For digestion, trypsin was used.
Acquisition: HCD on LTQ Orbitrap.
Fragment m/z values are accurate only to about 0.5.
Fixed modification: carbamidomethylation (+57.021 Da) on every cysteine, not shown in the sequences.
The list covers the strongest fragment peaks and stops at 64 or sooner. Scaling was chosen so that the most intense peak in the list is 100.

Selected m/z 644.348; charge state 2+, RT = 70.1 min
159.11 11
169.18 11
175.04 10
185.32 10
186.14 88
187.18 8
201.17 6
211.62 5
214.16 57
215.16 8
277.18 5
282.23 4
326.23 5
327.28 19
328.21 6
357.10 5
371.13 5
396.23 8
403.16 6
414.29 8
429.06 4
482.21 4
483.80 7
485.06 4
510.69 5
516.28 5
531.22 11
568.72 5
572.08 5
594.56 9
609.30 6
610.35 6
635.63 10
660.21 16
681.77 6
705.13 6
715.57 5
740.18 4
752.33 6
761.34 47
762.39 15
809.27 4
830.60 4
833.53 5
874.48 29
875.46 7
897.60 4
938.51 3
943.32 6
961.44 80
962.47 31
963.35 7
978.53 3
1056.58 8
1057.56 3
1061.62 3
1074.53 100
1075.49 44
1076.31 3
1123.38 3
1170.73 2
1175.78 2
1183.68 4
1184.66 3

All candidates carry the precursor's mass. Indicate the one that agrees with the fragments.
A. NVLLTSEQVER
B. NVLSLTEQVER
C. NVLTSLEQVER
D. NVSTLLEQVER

Choice B (NVLSLTEQVER).

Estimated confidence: 0.99
Matched peaks: 175.04 = y1, 186.14 = a2, 214.16 = b2, 327.28 = b3, 396.23 = b4-H2O, 403.16 = y3, 414.29 = b4, 531.22 = y4, 635.63 = precursor-H2O(2+), 660.21 = y5, 761.34 = y6, 762.39 = y6 13C, 874.48 = y7, 875.46 = y7 13C, 961.44 = y8, 962.47 = y8 13C, 1056.58 = y9-H2O, 1074.53 = y9, 1075.49 = y9 13C